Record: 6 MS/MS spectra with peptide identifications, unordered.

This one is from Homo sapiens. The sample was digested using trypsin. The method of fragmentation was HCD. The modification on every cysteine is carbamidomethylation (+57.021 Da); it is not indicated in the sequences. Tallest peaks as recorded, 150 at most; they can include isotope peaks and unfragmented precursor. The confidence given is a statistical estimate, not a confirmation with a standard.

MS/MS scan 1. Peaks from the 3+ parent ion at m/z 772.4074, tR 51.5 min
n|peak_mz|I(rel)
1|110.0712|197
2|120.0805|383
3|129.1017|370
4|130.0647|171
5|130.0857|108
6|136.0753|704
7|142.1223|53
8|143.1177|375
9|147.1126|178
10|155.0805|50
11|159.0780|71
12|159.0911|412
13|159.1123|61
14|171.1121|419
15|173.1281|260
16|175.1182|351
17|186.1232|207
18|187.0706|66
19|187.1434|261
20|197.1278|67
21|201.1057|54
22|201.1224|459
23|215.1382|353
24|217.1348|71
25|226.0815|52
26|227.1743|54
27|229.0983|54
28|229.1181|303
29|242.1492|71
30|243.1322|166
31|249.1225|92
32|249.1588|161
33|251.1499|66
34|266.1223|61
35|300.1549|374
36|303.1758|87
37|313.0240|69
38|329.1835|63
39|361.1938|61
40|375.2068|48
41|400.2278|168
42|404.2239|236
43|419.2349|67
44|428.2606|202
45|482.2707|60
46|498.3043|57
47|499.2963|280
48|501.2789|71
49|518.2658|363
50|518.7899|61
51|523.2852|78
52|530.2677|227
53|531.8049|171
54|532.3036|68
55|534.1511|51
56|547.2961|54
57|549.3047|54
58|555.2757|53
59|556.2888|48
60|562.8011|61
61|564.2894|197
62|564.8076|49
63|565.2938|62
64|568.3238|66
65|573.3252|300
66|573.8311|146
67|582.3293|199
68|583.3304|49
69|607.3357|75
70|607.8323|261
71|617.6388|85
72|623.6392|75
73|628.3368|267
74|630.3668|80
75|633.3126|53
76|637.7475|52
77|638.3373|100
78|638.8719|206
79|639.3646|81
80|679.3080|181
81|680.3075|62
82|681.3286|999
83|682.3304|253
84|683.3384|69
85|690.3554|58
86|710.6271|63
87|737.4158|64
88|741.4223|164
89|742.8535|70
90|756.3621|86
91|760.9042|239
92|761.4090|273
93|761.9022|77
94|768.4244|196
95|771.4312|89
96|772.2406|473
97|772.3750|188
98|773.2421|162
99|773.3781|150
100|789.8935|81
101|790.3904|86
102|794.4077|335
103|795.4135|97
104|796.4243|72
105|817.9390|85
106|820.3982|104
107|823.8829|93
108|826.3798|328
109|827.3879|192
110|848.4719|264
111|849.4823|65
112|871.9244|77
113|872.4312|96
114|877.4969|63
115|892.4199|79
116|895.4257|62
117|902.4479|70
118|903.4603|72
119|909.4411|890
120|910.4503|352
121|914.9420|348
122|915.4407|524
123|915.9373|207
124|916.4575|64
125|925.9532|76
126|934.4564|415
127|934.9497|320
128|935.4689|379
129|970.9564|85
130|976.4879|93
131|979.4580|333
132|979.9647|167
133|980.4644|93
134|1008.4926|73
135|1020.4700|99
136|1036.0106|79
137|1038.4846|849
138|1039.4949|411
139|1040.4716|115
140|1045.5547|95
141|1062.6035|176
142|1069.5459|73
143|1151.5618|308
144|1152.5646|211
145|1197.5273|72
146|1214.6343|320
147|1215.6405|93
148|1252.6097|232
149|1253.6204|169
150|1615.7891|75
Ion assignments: 110.0712 imm. H | 136.0753 imm. Y | 175.1182 y1 | 186.1232 b2 | 329.1835 internal-QLS | 404.2239 y4 | 482.2707 b9^2+ | 498.3043 b5 | 518.2658 y5 | 531.8049 b10^2+ | 532.3036 b10^2+ M+1 | 573.3252 b11-H2O^2+ | 573.8311 b11-H2O^2+ M+1 | 582.3293 b11^2+ | 638.8719 b12^2+ | 681.3286 y6 | 682.3304 y6 M+1 | 683.3384 y6 M+2 | 760.9042 b14^2+ | 761.4090 b14^2+ M+1 | 794.4077 y7 | 795.4135 y7 M+1 | 892.4199 y8-NH3 | 909.4411 y8 | 910.4503 y8 M+1 | 1020.4700 y9-H2O | 1038.4846 y9 | 1039.4949 y9 M+1 | 1062.6035 b10 | 1151.5618 y10 | 1152.5646 y10 M+1 | 1252.6097 y11 | 1253.6204 y11 M+1
Peptide matches:
* GKNVVHQLSVTLEDLYNGATR with an M+1 precursor 90%

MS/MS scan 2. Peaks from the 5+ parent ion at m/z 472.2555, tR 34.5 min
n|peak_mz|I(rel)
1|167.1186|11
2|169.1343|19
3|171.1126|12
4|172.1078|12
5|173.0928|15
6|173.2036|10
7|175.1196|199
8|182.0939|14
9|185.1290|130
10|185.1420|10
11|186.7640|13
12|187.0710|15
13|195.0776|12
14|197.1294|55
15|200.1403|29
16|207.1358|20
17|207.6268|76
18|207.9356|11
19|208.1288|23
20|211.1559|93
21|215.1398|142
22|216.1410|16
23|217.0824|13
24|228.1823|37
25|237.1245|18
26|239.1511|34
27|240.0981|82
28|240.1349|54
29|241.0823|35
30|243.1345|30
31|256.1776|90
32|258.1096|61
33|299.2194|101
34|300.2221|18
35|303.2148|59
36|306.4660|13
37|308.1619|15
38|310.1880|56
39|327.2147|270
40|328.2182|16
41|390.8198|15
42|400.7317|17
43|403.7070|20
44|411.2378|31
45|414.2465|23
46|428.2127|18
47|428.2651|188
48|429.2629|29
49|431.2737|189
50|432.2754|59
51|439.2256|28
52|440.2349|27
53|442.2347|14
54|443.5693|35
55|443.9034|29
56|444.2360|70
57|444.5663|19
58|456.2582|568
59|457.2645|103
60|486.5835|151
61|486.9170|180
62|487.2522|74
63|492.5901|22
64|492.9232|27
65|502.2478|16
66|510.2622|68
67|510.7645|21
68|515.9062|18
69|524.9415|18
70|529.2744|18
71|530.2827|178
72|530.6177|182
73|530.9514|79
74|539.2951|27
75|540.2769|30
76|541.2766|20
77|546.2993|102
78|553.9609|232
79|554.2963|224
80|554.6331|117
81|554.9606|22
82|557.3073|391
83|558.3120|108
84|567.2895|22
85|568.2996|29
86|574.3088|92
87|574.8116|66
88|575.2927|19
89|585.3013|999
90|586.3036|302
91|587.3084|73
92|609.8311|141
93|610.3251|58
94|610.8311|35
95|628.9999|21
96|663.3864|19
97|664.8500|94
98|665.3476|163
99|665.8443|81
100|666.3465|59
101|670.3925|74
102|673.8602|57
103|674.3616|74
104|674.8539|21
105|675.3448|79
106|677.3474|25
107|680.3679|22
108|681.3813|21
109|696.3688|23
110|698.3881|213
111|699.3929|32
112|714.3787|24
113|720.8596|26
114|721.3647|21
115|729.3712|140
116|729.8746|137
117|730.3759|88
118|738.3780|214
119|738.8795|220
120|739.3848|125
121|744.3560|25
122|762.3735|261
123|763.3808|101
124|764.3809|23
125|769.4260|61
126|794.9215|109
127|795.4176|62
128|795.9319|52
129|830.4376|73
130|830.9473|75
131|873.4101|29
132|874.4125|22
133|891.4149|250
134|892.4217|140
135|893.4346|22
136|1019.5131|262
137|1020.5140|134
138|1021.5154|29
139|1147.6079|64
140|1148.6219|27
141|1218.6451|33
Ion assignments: 171.1126 internal-VA | 175.1196 y1 | 185.1290 internal-LA | 200.1403 internal-AK | 207.6268 y3-NH3^2+ | 208.1288 y3-NH3^2+ M+1 | 215.1398 internal-EL-CO | 216.1410 internal-EL-CO M+1 | 217.0824 internal-ES | 228.1823 a2 | 239.1511 b2-NH3 | 240.0981 internal-EQ-H2O | 243.1345 internal-EL | 256.1776 b2 | 258.1096 internal-EQ | 299.2194 a3 | 300.2221 a3 M+1 | 303.2148 y2 | 310.1880 b3-NH3 | 327.2147 b3 | 328.2182 b3 M+1 | 414.2465 y3-NH3 | 428.2651 a4 | 431.2737 y3 | 432.2754 y3 M+1 | 439.2256 b4-NH3 | 456.2582 b4 | 457.2645 b4 M+1 | 492.5901 y12^3+ | 492.9232 y12^3+ M+1 | 510.2622 y8^2+ | 510.7645 y8^2+ M+1 | 529.2744 y4-NH3 | 530.2827 y13^3+ | 530.6177 y13^3+ M+1 | 530.9514 y13^3+ M+2 | 546.2993 y4 | 553.9609 y14^3+ | 554.2963 y14^3+ M+1 | 554.6331 y14^3+ M+2 | 557.3073 a5 | 558.3120 a5 M+1 | 567.2895 b5-H2O | 574.3088 y9^2+ | 574.8116 y9^2+ M+1 | 585.3013 b5 | 586.3036 b5 M+1 | 587.3084 b5 M+2 | 609.8311 y10^2+ | 664.8500 y11-H2O^2+ | 665.3476 y11-NH3^2+ | 665.8443 y11-NH3^2+ M+1 | 666.3465 y11-NH3^2+ M+2 | 670.3925 a6 | 673.8602 y11^2+ | 674.3616 y11^2+ M+1 | 675.3448 y5 | 680.3679 b6-H2O | 698.3881 b6 | 699.3929 b6 M+1 | 729.3712 y12-H2O^2+ | 729.8746 y12-H2O^2+ M+1 | 730.3759 y12-H2O^2+ M+2 | 738.3780 y12^2+ | 738.8795 y12^2+ M+1 | 739.3848 y12^2+ M+2 | 762.3735 y6 | 763.3808 y6 M+1 | 764.3809 y6 M+2 | 769.4260 b7 | 794.9215 y13^2+ | 795.4176 y13^2+ M+1 | 830.4376 y14^2+ | 873.4101 y7-H2O | 874.4125 y7-H2O M+1 | 891.4149 y7 | 892.4217 y7 M+1 | 1019.5131 y8 | 1020.5140 y8 M+1 | 1021.5154 y8 M+2 | 1147.6079 y9 | 1218.6451 y10
Peptide matches:
* RVAEELALEQAKKESEDQKR 99%

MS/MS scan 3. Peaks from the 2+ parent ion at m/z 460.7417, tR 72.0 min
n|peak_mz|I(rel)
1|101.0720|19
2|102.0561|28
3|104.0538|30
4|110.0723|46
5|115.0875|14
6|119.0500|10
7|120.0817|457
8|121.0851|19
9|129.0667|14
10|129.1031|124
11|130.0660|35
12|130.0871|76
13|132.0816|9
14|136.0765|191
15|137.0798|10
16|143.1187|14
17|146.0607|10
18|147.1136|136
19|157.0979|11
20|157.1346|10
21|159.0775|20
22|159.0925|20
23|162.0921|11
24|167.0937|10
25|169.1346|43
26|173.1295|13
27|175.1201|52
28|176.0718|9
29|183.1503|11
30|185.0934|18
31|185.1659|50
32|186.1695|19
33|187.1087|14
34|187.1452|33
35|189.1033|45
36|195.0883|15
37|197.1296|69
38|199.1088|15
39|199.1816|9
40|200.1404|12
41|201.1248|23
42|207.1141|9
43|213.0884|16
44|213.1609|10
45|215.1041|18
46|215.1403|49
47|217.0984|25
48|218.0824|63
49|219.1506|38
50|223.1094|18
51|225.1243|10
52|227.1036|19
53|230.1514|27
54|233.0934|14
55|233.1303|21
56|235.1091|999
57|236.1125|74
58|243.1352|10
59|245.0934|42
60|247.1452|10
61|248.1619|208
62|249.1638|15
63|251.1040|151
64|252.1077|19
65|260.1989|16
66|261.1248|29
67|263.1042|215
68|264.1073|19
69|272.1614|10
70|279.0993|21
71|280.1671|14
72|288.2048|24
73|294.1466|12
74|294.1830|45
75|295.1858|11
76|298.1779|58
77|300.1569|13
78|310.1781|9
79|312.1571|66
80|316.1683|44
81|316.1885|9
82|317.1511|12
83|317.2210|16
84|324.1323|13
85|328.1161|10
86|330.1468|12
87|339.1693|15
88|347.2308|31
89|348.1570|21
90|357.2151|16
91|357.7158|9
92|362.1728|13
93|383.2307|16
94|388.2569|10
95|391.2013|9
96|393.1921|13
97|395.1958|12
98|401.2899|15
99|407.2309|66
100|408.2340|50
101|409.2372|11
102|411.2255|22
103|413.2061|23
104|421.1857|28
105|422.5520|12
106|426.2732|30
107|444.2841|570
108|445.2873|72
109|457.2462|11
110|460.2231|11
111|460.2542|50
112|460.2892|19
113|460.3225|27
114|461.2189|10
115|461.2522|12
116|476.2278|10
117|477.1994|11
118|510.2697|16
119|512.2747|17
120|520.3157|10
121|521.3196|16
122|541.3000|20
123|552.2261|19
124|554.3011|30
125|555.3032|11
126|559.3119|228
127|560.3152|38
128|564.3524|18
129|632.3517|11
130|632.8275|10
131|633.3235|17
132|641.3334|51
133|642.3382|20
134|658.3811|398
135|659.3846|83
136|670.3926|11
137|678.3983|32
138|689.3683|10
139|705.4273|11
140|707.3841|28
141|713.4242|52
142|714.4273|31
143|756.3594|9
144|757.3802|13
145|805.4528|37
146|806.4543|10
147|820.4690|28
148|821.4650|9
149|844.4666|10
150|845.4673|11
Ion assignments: 120.0817 imm. F | 121.0851 imm. F M+1 | 129.1031 y1-H2O | 130.0871 y1-NH3 | 147.1136 y1 | 169.1346 internal-PV-CO | 173.1295 internal-VT-CO | 185.0934 internal-DP-CO | 187.1087 internal-VD-CO | 197.1296 internal-PV | 201.1248 internal-VT | 213.0884 internal-DP | 215.1041 internal-VD | 219.1506 internal-FV-CO | 230.1514 y2-H2O | 235.1091 a2 | 236.1125 a2 M+1 | 245.0934 b2-H2O | 247.1452 internal-FV | 248.1619 y2 | 249.1638 y2 M+1 | 263.1042 b2 | 264.1073 b2 M+1 | 280.1671 internal-PVT-H2O | 298.1779 internal-PVT | 312.1571 internal-VDP | 347.2308 y3 | 362.1728 b3 | 411.2255 internal-VDPV | 413.2061 internal-DPVT | 426.2732 y4-H2O | 444.2841 y4 | 445.2873 y4 M+1 | 477.1994 b4 | 541.3000 y5-H2O | 559.3119 y5 | 560.3152 y5 M+1 | 658.3811 y6 | 659.3846 y6 M+1 | 756.3594 b7-H2O | 805.4528 y7 | 806.4543 y7 M+1
Peptide matches:
* N[+0.9840]FVDPVTK 99%

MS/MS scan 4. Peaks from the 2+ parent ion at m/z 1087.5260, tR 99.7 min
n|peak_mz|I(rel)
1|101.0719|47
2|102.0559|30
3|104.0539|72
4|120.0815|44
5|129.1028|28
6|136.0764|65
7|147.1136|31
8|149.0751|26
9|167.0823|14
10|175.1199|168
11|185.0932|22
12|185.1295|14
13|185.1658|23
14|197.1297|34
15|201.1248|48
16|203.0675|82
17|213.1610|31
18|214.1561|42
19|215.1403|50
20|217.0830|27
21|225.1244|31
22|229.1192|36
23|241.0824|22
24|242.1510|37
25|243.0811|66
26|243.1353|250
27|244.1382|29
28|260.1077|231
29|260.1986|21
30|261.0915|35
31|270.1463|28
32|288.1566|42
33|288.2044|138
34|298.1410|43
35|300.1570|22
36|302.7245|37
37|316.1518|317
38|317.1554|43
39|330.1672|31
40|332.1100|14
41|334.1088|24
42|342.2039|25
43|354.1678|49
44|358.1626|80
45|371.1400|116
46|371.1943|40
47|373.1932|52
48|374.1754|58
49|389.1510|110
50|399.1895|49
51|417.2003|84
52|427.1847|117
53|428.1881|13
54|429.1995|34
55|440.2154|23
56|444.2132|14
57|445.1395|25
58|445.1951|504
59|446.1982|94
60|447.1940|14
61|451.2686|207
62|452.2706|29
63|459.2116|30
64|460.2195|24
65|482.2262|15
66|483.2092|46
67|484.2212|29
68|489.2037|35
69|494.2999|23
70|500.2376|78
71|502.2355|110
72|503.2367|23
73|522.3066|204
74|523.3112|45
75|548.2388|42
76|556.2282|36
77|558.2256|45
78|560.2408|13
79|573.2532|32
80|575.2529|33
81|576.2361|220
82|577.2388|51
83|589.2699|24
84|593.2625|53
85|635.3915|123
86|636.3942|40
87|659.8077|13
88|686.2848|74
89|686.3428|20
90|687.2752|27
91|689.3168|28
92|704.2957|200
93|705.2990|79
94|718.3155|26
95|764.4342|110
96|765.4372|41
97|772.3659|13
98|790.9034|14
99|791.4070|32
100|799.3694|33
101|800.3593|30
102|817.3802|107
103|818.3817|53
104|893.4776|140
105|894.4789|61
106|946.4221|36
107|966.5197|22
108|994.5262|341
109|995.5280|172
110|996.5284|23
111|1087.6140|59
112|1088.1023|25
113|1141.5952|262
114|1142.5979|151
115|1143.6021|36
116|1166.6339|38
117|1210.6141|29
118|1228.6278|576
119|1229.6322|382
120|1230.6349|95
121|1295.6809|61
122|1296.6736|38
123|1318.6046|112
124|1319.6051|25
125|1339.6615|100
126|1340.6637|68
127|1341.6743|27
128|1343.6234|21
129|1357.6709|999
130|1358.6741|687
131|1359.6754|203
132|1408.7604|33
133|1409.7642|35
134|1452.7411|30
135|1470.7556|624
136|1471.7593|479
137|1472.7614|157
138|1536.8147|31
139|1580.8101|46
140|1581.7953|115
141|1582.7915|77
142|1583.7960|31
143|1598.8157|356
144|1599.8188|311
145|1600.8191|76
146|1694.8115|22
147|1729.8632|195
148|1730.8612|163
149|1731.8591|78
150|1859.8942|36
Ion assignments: 101.0719 imm. Q | 102.0559 imm. E | 104.0539 imm. M | 120.0815 imm. F | 136.0764 imm. Y | 175.1199 y1 | 185.1295 internal-LA | 201.1248 internal-DL-CO | 203.0675 b2 | 214.1561 internal-QI-CO | 215.1403 internal-LE-CO | 217.0830 internal-ES | 225.1244 internal-LE-H2O | 229.1192 internal-DL | 242.1510 internal-QI | 243.0811 internal-EM-H2O | 243.1353 internal-LE | 244.1382 internal-LE M+1 | 260.1077 internal-MQ | 261.0915 internal-EM | 288.1566 a3 | 288.2044 y2 | 298.1410 b3-H2O | 316.1518 b3 | 317.1554 b3 M+1 | 330.1672 internal-IES | 358.1626 internal-DLE | 371.1400 internal-EMQ-H2O | 371.1943 internal-QIE | 373.1932 internal-MQI | 374.1754 internal-LEM | 389.1510 internal-EMQ | 417.2003 a4 | 427.1847 b4-H2O | 428.1881 b4-H2O M+1 | 445.1951 b4 | 446.1982 b4 M+1 | 451.2686 y3 | 452.2706 y3 M+1 | 489.2037 internal-DLEM | 502.2355 internal-LEMQ | 503.2367 internal-LEMQ M+1 | 522.3066 y4 | 523.3112 y4 M+1 | 548.2388 a5 | 558.2256 b5-H2O | 576.2361 b5 | 577.2388 b5 M+1 | 635.3915 y5 | 636.3942 y5 M+1 | 686.2848 b6-H2O | 687.2752 b6-NH3 | 704.2957 b6 | 705.2990 b6 M+1 | 764.4342 y6 | 765.4372 y6 M+1 | 790.9034 y13-H2O^2+ | 799.3694 b7-H2O | 800.3593 b7-NH3 | 817.3802 b7 | 818.3817 b7 M+1 | 893.4776 y7 | 894.4789 y7 M+1 | 946.4221 b8 | 994.5262 y8 | 995.5280 y8 M+1 | 996.5284 y8 M+2 | 1141.5952 y9 | 1142.5979 y9 M+1 | 1143.6021 y9 M+2 | 1210.6141 y10-H2O | 1228.6278 y10 | 1229.6322 y10 M+1 | 1230.6349 y10 M+2 | 1339.6615 y11-H2O | 1340.6637 y11-H2O M+1 | 1341.6743 y11-H2O M+2 | 1357.6709 y11 | 1358.6741 y11 M+1 | 1359.6754 y11 M+2 | 1452.7411 y12-H2O | 1470.7556 y12 | 1471.7593 y12 M+1 | 1472.7614 y12 M+2 | 1580.8101 y13-H2O | 1581.7953 y13-NH3 | 1582.7915 y13-NH3 M+1 | 1583.7960 y13-NH3 M+2 | 1598.8157 y13 | 1599.8188 y13 M+1 | 1600.8191 y13 M+2 | 1729.8632 y14 | 1730.8612 y14 M+1 | 1731.8591 y14 M+2
Peptide matches:
* SDLEMQIESFTEELAYLR 99%

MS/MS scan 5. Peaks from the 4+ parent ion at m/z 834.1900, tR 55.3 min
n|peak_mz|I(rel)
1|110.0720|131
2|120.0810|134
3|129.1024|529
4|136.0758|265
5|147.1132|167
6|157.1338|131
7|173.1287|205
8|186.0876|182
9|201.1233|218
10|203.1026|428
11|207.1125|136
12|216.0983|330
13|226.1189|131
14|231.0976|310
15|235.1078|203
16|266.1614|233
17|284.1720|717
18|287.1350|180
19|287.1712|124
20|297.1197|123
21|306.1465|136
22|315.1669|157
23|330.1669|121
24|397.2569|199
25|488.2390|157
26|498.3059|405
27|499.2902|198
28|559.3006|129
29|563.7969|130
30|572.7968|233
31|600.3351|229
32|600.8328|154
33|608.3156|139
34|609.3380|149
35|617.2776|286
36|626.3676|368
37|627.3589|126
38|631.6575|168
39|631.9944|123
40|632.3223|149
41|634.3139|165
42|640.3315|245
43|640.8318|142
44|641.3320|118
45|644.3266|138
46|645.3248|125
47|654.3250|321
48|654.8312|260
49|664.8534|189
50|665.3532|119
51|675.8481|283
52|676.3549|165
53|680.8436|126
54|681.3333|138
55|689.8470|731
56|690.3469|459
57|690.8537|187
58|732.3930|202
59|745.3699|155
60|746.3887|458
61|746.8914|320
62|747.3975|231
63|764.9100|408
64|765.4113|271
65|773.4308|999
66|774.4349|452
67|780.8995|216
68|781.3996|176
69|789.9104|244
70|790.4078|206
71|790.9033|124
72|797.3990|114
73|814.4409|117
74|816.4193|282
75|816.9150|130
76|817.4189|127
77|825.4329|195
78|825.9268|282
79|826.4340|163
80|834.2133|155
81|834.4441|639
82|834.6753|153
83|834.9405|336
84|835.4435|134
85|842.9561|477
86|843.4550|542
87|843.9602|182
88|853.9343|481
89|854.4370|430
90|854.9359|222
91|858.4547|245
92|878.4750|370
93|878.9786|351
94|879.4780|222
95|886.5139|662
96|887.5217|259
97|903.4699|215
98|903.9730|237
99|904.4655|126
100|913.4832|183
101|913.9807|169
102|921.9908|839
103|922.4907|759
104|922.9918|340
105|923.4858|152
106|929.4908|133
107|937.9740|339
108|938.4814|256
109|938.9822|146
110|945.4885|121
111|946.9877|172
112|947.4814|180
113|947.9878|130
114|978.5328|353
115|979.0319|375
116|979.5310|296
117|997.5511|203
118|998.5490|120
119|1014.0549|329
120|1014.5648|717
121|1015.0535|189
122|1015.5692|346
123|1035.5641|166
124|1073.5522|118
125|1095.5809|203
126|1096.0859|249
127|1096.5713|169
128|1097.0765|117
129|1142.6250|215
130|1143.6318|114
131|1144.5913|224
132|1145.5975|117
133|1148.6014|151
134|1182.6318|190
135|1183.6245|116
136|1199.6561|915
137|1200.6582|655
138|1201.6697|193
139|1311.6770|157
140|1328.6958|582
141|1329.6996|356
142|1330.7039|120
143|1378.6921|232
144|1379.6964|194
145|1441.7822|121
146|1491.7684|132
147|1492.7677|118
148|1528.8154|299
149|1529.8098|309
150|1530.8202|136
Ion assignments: 110.0720 imm. H | 120.0810 imm. F | 129.1024 y1-H2O | 136.0758 imm. Y | 147.1132 y1 | 173.1287 internal-LS-CO | 186.0876 internal-GQ | 201.1233 internal-LS | 203.1026 a2 | 207.1125 internal-AY-CO | 216.0983 internal-SQ | 231.0976 b2 | 235.1078 internal-AY | 266.1614 y2-H2O | 284.1720 y2 | 287.1350 internal-SQA | 306.1465 internal-AYA | 315.1669 internal-SAGV | 330.1669 internal-SLE | 397.2569 y3 | 488.2390 b4 | 498.3059 y4 | 563.7969 b10-H2O^2+ | 572.7968 b10^2+ | 600.3351 y10^2+ | 600.8328 y10^2+ M+1 | 609.3380 y5-NH3 | 617.2776 b5 | 626.3676 y5 | 631.6575 b18^3+ | 631.9944 b18^3+ M+1 | 654.3250 b11^2+ | 654.8312 b11^2+ M+1 | 664.8534 y11^2+ | 665.3532 y11^2+ M+1 | 680.8436 b12-H2O^2+ | 681.3333 b12-NH3^2+ | 689.8470 b12^2+ | 690.3469 b12^2+ M+1 | 690.8537 b12^2+ M+2 | 745.3699 b6 | 746.3887 b13^2+ | 746.8914 b13^2+ M+1 | 747.3975 b13^2+ M+2 | 764.9100 y13^2+ | 765.4113 y13^2+ M+1 | 773.4308 y6 | 774.4349 y6 M+1 | 780.8995 b14-H2O^2+ | 781.3996 b14-H2O^2+ M+1 | 789.9104 b14^2+ | 790.4078 b14^2+ M+1 | 790.9033 b14^2+ M+2 | 814.4409 y14^2+ | 816.4193 b15-H2O^2+ | 816.9150 b15-H2O^2+ M+1 | 817.4189 b15-H2O^2+ M+2 | 825.4329 b15^2+ | 842.9561 y15^2+ | 843.4550 y15^2+ M+1 | 843.9602 y15^2+ M+2 | 853.9343 b16^2+ | 854.4370 b16^2+ M+1 | 854.9359 b16^2+ M+2 | 858.4547 b7 | 878.4750 y16^2+ | 878.9786 y16^2+ M+1 | 879.4780 y16^2+ M+2 | 886.5139 y7 | 887.5217 y7 M+1 | 903.4699 b17^2+ | 903.9730 b17^2+ M+1 | 913.4832 y17-NH3^2+ | 913.9807 y17-NH3^2+ M+1 | 921.9908 y17^2+ | 922.4907 y17^2+ M+1 | 922.9918 y17^2+ M+2 | 923.4858 y17^2+ M+3 | 937.9740 b18-H2O^2+ | 938.4814 b18-H2O^2+ M+1 | 938.9822 b18-H2O^2+ M+2 | 945.4885 b8 | 946.9877 b18^2+ | 947.4814 b18^2+ M+1 | 947.9878 b18^2+ M+2 | 978.5328 y18^2+ | 979.0319 y18^2+ M+1 | 979.5310 y18^2+ M+2 | 997.5511 y8-NH3 | 998.5490 y8-NH3 M+1 | 1014.0549 y19^2+ | 1014.5648 y8 | 1015.5692 y8 M+1 | 1073.5522 b9 | 1095.5809 y20^2+ | 1096.0859 y20^2+ M+1 | 1142.6250 y9 | 1143.6318 y9 M+1 | 1144.5913 b10 | 1145.5975 b10 M+1 | 1182.6318 y10-NH3 | 1199.6561 y10 | 1200.6582 y10 M+1 | 1201.6697 y10 M+2 | 1311.6770 y11-NH3 | 1328.6958 y11 | 1329.6996 y11 M+1 | 1330.7039 y11 M+2 | 1378.6921 b12 | 1379.6964 b12 M+1 | 1441.7822 y12 | 1491.7684 b13 | 1492.7677 b13 M+1 | 1528.8154 y13 | 1529.8098 y13 M+1 | 1530.8202 y13 M+2
Peptide matches:
* TEKEEKLSQAYAISAGVSLEGQQLFQTIHK 99%

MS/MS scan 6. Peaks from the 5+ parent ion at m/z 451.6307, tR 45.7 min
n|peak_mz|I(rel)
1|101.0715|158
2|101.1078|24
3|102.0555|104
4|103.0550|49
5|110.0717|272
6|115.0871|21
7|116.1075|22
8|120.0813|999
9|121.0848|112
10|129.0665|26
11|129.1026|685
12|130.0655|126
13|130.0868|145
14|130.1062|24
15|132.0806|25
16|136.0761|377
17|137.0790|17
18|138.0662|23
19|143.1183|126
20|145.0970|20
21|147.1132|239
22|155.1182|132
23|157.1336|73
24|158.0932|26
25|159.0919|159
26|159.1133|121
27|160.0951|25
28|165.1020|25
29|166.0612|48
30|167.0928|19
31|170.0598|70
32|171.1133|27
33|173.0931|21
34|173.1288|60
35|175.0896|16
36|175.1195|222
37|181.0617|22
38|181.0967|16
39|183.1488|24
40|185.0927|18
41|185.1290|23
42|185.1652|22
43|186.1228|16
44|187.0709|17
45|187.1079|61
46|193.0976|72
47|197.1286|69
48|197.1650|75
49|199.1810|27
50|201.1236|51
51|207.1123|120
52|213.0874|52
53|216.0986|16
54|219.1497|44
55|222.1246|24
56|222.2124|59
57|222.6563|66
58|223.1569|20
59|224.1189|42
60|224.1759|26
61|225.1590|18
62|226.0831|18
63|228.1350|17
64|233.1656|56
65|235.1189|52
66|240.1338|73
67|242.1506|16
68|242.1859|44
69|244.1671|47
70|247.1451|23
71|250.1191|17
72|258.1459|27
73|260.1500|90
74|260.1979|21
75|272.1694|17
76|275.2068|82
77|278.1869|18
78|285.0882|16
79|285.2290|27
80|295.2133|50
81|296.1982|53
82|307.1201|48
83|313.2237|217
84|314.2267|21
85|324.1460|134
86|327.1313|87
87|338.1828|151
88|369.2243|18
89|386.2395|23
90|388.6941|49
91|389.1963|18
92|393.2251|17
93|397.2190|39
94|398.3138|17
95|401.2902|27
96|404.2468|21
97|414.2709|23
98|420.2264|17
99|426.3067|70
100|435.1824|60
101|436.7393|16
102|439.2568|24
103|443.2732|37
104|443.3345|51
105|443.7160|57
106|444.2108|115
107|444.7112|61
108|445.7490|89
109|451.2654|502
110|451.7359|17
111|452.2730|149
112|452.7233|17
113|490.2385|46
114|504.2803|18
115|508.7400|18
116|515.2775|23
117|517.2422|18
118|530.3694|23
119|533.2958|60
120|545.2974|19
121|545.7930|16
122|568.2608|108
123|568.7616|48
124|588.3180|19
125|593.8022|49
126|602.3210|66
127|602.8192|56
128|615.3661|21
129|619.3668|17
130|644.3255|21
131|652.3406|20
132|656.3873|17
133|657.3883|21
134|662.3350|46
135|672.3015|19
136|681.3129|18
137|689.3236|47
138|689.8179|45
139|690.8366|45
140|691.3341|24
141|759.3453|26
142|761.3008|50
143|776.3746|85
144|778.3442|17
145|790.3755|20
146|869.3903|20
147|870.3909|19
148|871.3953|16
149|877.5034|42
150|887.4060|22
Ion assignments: 101.0715 imm. Q | 101.1078 a1 | 102.0555 imm. E | 110.0717 imm. H | 120.0813 imm. F | 121.0848 imm. F M+1 | 129.1026 y1-H2O | 130.0868 y1-NH3 | 130.1062 y1-H2O M+1 | 147.1132 y1 | 159.0919 imm. W | 160.0951 imm. W M+1 | 224.1759 b2-H2O | 225.1590 b2-NH3 | 242.1859 b2 | 258.1459 y4-H2O^2+ | 275.2068 y2 | 285.2290 a3 | 295.2133 b3-H2O | 296.1982 b3-NH3 | 313.2237 b3 | 314.2267 b3 M+1 | 327.1313 internal-PDN | 386.2395 y3-H2O | 388.6941 y6^2+ | 389.1963 y6^2+ M+1 | 398.3138 a4 | 404.2468 y3 | 426.3067 b4 | 439.2568 b7^2+ | 443.7160 y7-H2O^2+ | 444.2108 y7-NH3^2+ | 444.7112 y7-NH3^2+ M+1 | 515.2775 y4-H2O | 517.2422 y8-H2O^2+ | 533.2958 y4 | 545.2974 b9^2+ | 593.8022 b10-NH3^2+ | 602.3210 b10^2+ | 602.8192 b10^2+ M+1 | 644.3255 y5-H2O | 662.3350 y5 | 689.3236 y11^2+ | 759.3453 y6-NH3 | 776.3746 y6 | 877.5034 b7 | 887.4060 y7-NH3
Peptide matches:
* KLALQWHPDNFQNEEEKK 99%